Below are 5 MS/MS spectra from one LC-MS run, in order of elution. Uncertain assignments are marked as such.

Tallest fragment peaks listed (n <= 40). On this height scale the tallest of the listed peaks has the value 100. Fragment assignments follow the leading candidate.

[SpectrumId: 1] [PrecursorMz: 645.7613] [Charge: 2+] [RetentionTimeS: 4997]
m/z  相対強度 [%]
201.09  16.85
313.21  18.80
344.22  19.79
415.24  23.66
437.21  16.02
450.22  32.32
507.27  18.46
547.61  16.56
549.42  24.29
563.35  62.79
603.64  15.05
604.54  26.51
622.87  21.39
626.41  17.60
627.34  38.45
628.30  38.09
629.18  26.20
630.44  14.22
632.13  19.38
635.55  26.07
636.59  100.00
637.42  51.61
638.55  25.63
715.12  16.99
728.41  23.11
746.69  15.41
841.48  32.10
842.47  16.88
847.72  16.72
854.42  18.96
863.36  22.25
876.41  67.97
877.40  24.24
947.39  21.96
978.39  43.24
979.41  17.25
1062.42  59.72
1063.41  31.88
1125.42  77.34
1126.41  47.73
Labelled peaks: y2 +FF at 313.21; y3 +D(na) at 450.22; y4 +V at 549.42; y7 +PDD at 876.41; y8 +A at 947.39; y9 +D at 1062.42; b3 +DLD at 344.22; b4 +A at 415.24; b6 +PD at 627.34; b8 +DV at 841.48; b9 +D(na) at 978.39; b10 +F at 1125.42; a2 at 201.09; p-H2O 2+ at 636.59; b8 isotope at 842.47; y7 isotope at 877.40; b9 isotope at 979.41; y9 isotope at 1063.41; b10 isotope at 1126.41
ID: DLDAPDDVDFF, carrying a sodium ion in place of a proton (+21.982 Da) at an undetermined site (probable)
Source protein: Serrate RNA effector molecule homolog (SRRT, Q9BXP5)

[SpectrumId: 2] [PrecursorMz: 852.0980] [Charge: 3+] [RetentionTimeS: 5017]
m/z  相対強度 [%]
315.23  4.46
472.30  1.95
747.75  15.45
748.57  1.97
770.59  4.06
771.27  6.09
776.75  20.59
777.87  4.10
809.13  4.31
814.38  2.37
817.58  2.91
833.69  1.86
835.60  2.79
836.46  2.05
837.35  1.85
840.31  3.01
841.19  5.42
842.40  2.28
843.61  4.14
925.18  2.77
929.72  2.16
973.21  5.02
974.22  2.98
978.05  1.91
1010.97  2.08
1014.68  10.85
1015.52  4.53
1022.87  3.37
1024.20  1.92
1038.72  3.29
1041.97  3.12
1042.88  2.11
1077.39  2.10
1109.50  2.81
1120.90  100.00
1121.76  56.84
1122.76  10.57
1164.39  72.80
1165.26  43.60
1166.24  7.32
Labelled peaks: y4 at 472.30; y9 at 1038.72; y10 +A at 1109.50; y16 2+ at 929.72; y17 2+ +S at 973.21; y20 2+ +PVV at 1120.90; y21 2+ +S at 1164.39; b3 +NLS at 315.23; b19 2+ at 1041.97
ID: NLSPVVSNELLEQAFSQFGPVEK with a sodium ion in place of a proton (+21.982 Da); the site is not settled (uncertain)

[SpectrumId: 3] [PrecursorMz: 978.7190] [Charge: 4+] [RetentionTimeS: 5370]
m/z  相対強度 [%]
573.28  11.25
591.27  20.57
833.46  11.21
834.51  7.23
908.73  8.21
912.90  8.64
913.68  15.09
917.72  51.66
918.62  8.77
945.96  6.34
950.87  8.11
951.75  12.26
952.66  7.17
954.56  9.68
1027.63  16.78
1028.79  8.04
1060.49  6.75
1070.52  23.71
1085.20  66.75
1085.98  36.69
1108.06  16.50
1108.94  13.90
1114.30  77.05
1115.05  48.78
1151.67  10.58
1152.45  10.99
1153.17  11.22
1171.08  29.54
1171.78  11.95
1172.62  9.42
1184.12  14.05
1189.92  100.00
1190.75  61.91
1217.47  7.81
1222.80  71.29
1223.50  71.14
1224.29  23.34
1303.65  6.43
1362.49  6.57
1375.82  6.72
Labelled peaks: y5 at 591.27; y7 +EL at 833.46; y21 2+ at 1222.80; y23 3+ +E(na)Q at 908.73; y24 3+ +E at 951.75; y28 3+ at 1085.20; y29 3+ +S at 1114.30; y30 3+ +L at 1151.67; b6 or y5-H2O at 573.28; y32 3+ or y10 at 1189.92; y7 isotope at 834.51
ID: VFVGGLSPDTSEEQIKEYFGAFGEIENIELPMDTK, carrying a sodium ion in place of a proton (+21.982 Da) at an undetermined site (uncertain)

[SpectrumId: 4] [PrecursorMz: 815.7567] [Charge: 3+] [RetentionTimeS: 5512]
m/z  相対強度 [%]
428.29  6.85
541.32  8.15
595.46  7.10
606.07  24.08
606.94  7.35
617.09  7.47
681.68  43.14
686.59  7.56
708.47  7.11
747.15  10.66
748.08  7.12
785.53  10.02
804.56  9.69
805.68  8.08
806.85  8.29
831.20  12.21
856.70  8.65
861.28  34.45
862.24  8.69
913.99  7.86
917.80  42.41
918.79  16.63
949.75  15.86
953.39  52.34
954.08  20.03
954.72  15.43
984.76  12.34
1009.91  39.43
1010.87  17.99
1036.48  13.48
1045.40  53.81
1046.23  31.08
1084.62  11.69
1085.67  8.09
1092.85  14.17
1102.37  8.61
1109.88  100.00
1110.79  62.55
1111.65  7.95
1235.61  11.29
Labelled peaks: y6 at 686.59; y7 +V at 785.53; y8 +A at 856.70; y11 2+ +PEQ at 606.07; y12 2+ +E(na) at 681.68; y13 2+ +M at 747.15; y15 2+ +DL at 861.28; y16 2+ +L at 917.80; y17 2+ +A at 953.39; y18 2+ +L at 1009.91; y20 2+ +EA at 1109.88; b4 at 428.29; b5 +L at 541.32; b10 at 1084.62; b11 +E(na) at 1235.61; b15 2+ at 831.20; b6-NH3 at 595.46; b7-NH3 at 708.47; b20-H2O 2+ at 1092.85; y19 2+ or b19 2+ at 1045.40; b10 isotope at 1085.67
ID: NLEALALDLMEPEQAVDLTLPK plus a sodium ion in place of a proton (+21.982 Da), site not determined (probable)
Source protein: X-ray repair cross-complementing protein 6 (XRCC6, P12956)

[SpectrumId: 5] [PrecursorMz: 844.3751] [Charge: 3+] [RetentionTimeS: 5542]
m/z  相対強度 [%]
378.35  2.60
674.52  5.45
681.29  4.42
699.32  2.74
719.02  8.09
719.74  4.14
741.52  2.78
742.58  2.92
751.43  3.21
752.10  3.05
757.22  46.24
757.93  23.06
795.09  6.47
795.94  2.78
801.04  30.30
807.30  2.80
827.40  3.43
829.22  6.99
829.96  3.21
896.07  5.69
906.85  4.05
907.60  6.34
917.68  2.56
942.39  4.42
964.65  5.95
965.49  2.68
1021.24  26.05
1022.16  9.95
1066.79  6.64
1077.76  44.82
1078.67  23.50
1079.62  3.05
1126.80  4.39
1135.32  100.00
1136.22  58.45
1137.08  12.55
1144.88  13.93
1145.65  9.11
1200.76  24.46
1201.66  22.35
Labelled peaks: y3 +DMI at 378.35; b10 at 942.39; b13 2+ +FEE at 674.52; b19 2+ at 964.65; b20 2+ +L at 1021.24; b21 2+ +L at 1077.76; b22 2+ +D at 1135.32; b23 2+ +M at 1200.76
ID: DKPSGDTAAVFEEGGDVDDLLDMI plus a sodium ion in place of a proton (+21.982 Da), site not determined (uncertain)

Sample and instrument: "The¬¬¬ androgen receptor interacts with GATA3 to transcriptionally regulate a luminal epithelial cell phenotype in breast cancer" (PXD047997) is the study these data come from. The sample material stems from Homo sapiens. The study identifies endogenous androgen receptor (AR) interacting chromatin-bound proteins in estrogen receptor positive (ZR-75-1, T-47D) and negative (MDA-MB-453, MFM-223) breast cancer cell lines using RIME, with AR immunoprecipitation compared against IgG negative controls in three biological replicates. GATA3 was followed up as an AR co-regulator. The sample: material: breast cancer cell line chromatin; extract: chromatin immunoprecipitation (RIME). The peptides result from digestion with trypsin. Instrument = LTQ Orbitrap Velos; fragmentation = CID. Low-resolution MS/MS; allow 0.5 m/z on fragment masses.